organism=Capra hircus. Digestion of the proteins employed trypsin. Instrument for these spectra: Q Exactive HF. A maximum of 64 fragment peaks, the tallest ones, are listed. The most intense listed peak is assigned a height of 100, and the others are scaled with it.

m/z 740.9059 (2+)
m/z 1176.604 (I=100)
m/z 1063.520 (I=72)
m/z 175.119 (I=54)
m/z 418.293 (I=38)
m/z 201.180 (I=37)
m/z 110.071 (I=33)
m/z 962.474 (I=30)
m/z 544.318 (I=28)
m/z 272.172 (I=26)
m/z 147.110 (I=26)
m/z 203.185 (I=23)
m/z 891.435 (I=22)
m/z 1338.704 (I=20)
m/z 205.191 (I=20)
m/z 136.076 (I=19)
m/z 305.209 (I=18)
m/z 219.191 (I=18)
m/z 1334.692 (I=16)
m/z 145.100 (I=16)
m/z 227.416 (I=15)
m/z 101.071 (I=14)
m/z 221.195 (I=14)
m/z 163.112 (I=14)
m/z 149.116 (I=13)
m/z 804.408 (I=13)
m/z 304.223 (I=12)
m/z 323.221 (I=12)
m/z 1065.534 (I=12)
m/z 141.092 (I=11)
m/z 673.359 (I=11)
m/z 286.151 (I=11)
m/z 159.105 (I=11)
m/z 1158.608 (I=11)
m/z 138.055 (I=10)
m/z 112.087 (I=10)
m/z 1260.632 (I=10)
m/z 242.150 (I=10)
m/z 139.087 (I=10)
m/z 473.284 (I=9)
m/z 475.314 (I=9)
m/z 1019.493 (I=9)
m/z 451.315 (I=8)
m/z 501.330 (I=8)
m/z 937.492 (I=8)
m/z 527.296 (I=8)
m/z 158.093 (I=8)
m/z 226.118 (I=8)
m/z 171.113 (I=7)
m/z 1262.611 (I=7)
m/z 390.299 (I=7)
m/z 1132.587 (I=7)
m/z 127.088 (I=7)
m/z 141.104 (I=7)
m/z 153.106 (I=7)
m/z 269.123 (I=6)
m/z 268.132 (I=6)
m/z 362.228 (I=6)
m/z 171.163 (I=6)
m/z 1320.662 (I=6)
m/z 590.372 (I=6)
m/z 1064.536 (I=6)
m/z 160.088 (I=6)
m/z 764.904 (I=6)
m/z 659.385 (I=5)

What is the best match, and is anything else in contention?
(itraq8)-LTASMEAGLQR
Probability: 0.99
Also possible: n/a

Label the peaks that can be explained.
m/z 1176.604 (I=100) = none
m/z 1063.520 (I=72) = y_10
m/z 175.119 (I=54) = y_1
m/z 418.293 (I=38) = b_1
m/z 201.180 (I=37) = none
m/z 110.071 (I=33) = none
m/z 962.474 (I=30) = y_9
m/z 544.318 (I=28) = y_5
m/z 272.172 (I=26) = none
m/z 147.110 (I=26) = none
m/z 203.185 (I=23) = none
m/z 891.435 (I=22) = y_8
m/z 1338.704 (I=20) = none
m/z 205.191 (I=20) = none
m/z 136.076 (I=19) = none
m/z 305.209 (I=18) = none
m/z 219.191 (I=18) = none
m/z 1334.692 (I=16) = none
m/z 145.100 (I=16) = none
m/z 227.416 (I=15) = none
m/z 101.071 (I=14) = Q immonium
m/z 221.195 (I=14) = none
m/z 163.112 (I=14) = none
m/z 149.116 (I=13) = none
m/z 804.408 (I=13) = y_7
m/z 304.223 (I=12) = none
m/z 323.221 (I=12) = none
m/z 1065.534 (I=12) = b_8
m/z 141.092 (I=11) = none
m/z 673.359 (I=11) = y_6
m/z 286.151 (I=11) = y_2-NH3
m/z 159.105 (I=11) = none
m/z 1158.608 (I=11) = none
m/z 138.055 (I=10) = none
m/z 112.087 (I=10) = R-NH3 immonium
m/z 1260.632 (I=10) = none
m/z 242.150 (I=10) = internal AGL
m/z 139.087 (I=10) = none
m/z 473.284 (I=9) = y_4
m/z 475.314 (I=9) = none
m/z 1019.493 (I=9) = none
m/z 451.315 (I=8) = none
m/z 501.330 (I=8) = b_2-H2O
m/z 937.492 (I=8) = b_6
m/z 527.296 (I=8) = y_5-NH3
m/z 158.093 (I=8) = y_1-NH3
m/z 226.118 (I=8) = none
m/z 171.113 (I=7) = none
m/z 1262.611 (I=7) = none
m/z 390.299 (I=7) = a_1
m/z 1132.587 (I=7) = none
m/z 127.088 (I=7) = none
m/z 141.104 (I=7) = none
m/z 153.106 (I=7) = none
m/z 269.123 (I=6) = none
m/z 268.132 (I=6) = none
m/z 362.228 (I=6) = none
m/z 171.163 (I=6) = none
m/z 1320.662 (I=6) = none
m/z 590.372 (I=6) = b_3
m/z 1064.536 (I=6) = none
m/z 160.088 (I=6) = none
m/z 764.904 (I=6) = none
m/z 659.385 (I=5) = none

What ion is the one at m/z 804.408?
The peak at m/z 804.408 is the ion y_7, which here means the last 7 residues (MEAGLQR), charge 1+.

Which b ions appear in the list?
b1, b3, b6 and b8.

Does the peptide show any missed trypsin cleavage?
Missed cleavages: none.

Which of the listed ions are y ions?
y1, y4, y5, y6, y7, y8, y9 and y10.